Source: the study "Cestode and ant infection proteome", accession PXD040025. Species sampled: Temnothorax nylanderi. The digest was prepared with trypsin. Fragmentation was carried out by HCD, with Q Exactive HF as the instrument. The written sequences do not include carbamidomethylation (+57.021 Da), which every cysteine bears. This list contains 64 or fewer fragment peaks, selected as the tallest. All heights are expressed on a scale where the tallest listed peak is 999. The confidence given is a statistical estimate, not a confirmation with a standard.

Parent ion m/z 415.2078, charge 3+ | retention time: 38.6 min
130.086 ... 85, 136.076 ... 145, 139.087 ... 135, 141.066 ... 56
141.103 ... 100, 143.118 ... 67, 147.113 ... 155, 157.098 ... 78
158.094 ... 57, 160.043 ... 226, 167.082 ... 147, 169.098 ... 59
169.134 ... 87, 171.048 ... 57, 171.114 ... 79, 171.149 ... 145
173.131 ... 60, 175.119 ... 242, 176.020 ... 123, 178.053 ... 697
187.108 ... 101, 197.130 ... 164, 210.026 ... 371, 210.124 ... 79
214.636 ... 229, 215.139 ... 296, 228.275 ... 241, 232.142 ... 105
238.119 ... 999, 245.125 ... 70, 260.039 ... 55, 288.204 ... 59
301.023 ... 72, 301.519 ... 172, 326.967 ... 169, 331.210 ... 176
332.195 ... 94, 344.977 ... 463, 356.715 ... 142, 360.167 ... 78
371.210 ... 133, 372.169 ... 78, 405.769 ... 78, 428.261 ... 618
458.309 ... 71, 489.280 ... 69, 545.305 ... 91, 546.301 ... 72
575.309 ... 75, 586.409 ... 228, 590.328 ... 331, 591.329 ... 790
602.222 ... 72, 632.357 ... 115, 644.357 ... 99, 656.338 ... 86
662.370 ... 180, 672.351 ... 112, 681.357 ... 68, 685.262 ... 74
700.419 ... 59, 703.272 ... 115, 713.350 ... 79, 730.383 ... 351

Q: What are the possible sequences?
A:
1) YAHDDTLPVGR - very strong

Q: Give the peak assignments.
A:
136.08 → immonium Y
158.09 → y1-NH3+
175.12 → y1+
214.64 → y4++
232.14 → y2+
331.21 → y3+
372.17 → b3+
428.26 → y4+
602.22 → b5+
685.26 → b6-H2O+
703.27 → b6+

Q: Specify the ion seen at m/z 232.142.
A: The identity of the m/z 232.142 peak is y2+: the last 2 residues (GR), charge 1+.

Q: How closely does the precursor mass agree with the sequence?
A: We calculate m/z 415.2070, so the error is +1.8 ppm.